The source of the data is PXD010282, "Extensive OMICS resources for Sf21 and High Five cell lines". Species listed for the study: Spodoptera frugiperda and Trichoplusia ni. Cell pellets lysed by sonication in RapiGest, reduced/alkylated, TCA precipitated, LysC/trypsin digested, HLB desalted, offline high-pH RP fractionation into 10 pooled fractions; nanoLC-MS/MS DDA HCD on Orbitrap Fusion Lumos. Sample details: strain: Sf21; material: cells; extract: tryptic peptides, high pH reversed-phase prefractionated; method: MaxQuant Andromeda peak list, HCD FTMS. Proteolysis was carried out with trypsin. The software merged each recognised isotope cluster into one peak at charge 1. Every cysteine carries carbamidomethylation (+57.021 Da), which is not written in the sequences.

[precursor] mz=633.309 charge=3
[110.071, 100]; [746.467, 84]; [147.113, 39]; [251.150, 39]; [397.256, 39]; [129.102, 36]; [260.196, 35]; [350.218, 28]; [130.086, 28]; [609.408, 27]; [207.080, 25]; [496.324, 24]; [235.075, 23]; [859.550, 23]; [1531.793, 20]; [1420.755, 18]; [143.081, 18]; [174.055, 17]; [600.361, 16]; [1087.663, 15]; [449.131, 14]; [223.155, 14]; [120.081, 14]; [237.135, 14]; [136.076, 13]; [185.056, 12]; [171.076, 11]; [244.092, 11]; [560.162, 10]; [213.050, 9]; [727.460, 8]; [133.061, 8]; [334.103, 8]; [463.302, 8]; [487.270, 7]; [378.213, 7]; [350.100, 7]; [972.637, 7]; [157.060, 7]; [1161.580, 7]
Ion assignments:
  147.113 y1 +K
  260.196 y2 +L
  397.256 y3 +H
  496.324 y4 +V
  609.408 y5 +L
  746.467 y6 +H
  859.550 y7 +I
  972.637 y8 +L
  1087.663 y9 +D
  1420.755 y11 +DW(+31.99)
  235.075 b2 +M(+15.99)S
  350.100 b3 +D
  129.102 y1-H2O
  130.086 y1-NH3
  1531.793 y12-NH3
  171.076 b2-CH4SO
  207.080 a2
  223.155 int(IH-CO)
  237.135 int(VH)
  244.092 int(DQ)
  251.150 int(IH)
  334.103 int(DW(+31.99))
  350.218 int(HLV)
  449.131 int(DW(+31.99)D)
  463.302 int(IHLV)
  110.071 immonium H
Match: M(+15.99)SDQDW(+31.99)DLIHLVHLK
Estimated confidence: 85%
Theoretical neutral mass: 1896.9040 Da
Intensity explained: 82%
Bonds covered: 12 of 14
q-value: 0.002
Observed mass: 1896.905 Da
Order taken from the database: M1-S2, D5-W6